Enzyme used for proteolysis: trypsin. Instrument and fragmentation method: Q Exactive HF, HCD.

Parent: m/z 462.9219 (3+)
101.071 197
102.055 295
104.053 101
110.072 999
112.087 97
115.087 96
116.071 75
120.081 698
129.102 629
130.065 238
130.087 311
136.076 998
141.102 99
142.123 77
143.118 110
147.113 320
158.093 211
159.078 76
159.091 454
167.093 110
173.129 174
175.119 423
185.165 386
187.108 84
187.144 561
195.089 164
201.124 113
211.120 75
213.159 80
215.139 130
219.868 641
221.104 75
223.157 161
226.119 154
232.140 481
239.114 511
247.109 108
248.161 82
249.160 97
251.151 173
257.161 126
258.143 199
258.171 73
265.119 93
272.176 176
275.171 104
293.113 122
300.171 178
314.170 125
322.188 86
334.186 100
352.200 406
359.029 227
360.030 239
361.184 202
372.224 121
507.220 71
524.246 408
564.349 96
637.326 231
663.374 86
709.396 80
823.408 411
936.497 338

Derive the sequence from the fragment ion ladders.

The precursor is at m/z 462.9219, its charge is 3+, and its neutral mass is 1385.744 Da.

Start at 19.018 (water plus a proton) and follow the y series from the C-terminus:
y1 175.119: +156.101 = R
y2 232.140: +57.021 = G
y3 361.184: +129.044 = E
y4 524.246: +163.062 = Y
y5 637.326: +113.080 = L/I
y6 823.408: +186.082 = W
y7 936.497: +113.089 = L/I
Spacing between the final y ion and MH+: 450.25 = a stretch that the mass alone does not identify

b fragments, read from the N-terminus, starting with one proton (1.007):
b2 213.159: +212.152 = a gap, perhaps L/I + V
b(n) 564.349: +351.190 = a stretch that the mass alone does not identify

Between the cleavages of b 213.159 and y 936.497, by the precursor mass: 238.10 = a gap, perhaps H + T

Together the steps give [212.152 Da][238.10 Da]LWLYEGR, with each open stretch written as its mass. Each L may be isoleucine.

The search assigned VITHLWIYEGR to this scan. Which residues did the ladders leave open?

212.152 = VI (calculated 212.152)
238.10 = TH (calculated 238.107)
The peptide's calculated mass is 1385.746 Da.

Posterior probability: 99%
Assignments: [(102.055, "imm(E)"), (110.072, "imm(H)"), (112.087, "imm(R-NH3)"), (136.076, "imm(Y)"), (158.093, "y1-NH3+"), (159.091, "imm(W)"), (175.119, "y1+"), (185.165, "a2+"), (213.159, "b2+"), (232.140, "y2+"), (334.186, "int. ITH-H2O"), (352.200, "int. ITH"), (361.184, "y3+"), (507.220, "y4-NH3+"), (524.246, "y4+"), (564.349, "b5+"), (637.326, "y5+"), (823.408, "y6+"), (936.497, "y7+")]